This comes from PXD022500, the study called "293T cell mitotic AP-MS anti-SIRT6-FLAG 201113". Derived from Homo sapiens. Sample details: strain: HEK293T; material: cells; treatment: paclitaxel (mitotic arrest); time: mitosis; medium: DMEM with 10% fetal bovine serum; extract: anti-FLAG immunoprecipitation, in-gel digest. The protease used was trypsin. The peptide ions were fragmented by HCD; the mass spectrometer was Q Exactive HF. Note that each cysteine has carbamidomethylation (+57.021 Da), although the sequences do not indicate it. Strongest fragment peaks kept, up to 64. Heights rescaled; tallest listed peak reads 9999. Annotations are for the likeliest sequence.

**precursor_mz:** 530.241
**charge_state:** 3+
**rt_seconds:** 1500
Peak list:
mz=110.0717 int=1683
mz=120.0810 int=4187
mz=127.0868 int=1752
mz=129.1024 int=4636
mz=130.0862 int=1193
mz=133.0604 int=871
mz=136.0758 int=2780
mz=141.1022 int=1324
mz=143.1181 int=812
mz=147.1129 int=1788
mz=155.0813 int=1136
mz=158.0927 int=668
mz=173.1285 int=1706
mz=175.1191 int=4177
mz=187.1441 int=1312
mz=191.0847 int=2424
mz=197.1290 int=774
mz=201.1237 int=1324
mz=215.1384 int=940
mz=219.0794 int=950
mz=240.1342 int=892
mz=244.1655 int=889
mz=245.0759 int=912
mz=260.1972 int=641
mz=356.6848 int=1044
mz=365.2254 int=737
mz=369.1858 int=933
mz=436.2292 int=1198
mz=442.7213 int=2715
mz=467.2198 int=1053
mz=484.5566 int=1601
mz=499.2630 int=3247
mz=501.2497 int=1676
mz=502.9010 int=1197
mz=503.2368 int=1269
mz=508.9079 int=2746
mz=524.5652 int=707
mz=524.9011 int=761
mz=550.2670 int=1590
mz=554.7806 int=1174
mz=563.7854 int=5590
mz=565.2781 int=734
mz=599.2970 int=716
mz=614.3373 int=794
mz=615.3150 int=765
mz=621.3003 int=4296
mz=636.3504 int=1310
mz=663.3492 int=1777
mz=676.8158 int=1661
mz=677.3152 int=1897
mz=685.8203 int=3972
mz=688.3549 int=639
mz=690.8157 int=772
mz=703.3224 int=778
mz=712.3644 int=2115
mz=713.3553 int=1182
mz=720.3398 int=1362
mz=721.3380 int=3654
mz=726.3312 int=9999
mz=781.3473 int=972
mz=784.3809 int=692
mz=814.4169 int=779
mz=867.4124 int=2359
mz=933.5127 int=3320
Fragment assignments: 120.0810: imm. F, 136.0758: imm. Y, 155.0813: b2-CH4SO, 158.0927: y1-NH3, 175.1191: y1, 191.0847: a2, 219.0794: b2, 245.0759: ED internal, 369.1858: y5++, 442.7213: y6++, 467.2198: y3, 499.2630: y7++, 508.9079: precursor-CH4SO+++, 524.5652: precursor-NH3+++, 524.9011: precursor-NH3+++ M+1, 554.7806: y8-H2O++, 563.7854: y8++, 621.3003: y9++, 676.8158: y10-H2O++, 677.3152: y10-H2O++ M+1, 685.8203: y10++, 720.3398: y5-NH3, 721.3380: y11++, 867.4124: y6-NH3
Possible peptides:
1) M[+15.9949]AEDELFNRYER [99%]
Modified residues: oxidation on M1 | Molecular formula: C67H101N19O24S | Theoretical neutral mass: 1587.6988 Da | Bond coverage: 9 of 11 | From protein: Nuclear pore complex protein Nup107 (NUP107, P57740) | Residues: 414-425 | Organism: Homo sapiens | Order not shown by the fragments: N8-R9, Y10-E11